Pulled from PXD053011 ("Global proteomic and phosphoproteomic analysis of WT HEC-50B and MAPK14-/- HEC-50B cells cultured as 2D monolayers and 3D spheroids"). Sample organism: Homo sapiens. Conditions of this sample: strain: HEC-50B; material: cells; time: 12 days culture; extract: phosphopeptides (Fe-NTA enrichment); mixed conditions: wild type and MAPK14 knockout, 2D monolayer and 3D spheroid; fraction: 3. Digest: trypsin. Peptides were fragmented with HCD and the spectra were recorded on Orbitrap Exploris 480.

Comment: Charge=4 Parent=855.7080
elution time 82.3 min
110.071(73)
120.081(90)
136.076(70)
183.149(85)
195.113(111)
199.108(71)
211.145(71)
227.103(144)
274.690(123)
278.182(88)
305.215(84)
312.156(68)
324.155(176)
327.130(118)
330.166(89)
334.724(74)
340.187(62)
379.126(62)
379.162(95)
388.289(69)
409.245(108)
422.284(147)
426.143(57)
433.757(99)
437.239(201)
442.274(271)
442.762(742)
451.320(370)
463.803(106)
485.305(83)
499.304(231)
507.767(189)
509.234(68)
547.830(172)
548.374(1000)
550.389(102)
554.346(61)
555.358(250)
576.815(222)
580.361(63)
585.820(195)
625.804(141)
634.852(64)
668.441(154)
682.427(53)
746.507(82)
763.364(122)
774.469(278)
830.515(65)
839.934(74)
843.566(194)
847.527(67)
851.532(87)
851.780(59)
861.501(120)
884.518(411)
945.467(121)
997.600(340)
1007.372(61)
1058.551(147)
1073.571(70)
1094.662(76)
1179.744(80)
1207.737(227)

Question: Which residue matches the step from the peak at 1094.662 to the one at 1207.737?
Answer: The residue mass of leucine or isoleucine (L/I) is 113.084, which matches the gap of 113.075.

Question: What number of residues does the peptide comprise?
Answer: 26 residues long.

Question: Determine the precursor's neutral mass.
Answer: 3418.803 Da, i.e. (m/z − 1.00728) × 4.

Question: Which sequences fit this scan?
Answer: [TMTpro]-HLLTDLPLPPELPGGDLS[Phospho]PPDSPEPK[TMTpro]
Estimated probability: 0.95

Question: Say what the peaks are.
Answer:
  451.320 y1
  548.374 y2
  274.690 y2^2
  774.469 y4
  861.501 y5
  1073.571 y7
  585.820 y8^2
  945.467 y15^2
  442.274 b1
  555.358 b2
  278.182 b2^2
  668.441 b3
  334.724 b3^2
  884.518 b5
  442.762 b5^2
  997.600 b6
  499.304 b6^2
  1094.662 b7
  547.830 b7^2
  1207.737 b8
  576.815 y8-H2O^2
  839.934 y14-H3PO4^2
  433.757 b5-H2O^2
  1179.744 a8
  183.149 int LP-CO
  195.113 int PP
  199.108 int PE-CO
  211.145 int LP
  227.103 int PE
  312.156 int LTD-H2O
  324.155 int PPE
  327.130 int PGGD
  330.166 int LTD
  340.187 int PEL
  437.239 int LPPE
  110.071 imm H
  305.215 tag ion

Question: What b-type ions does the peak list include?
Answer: b1, b2, b3, b5, b6, b7 and b8.

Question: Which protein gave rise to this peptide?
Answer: Cyclin-dependent kinase 12 (CDK12, Q9NYV4), residues 664 to 689.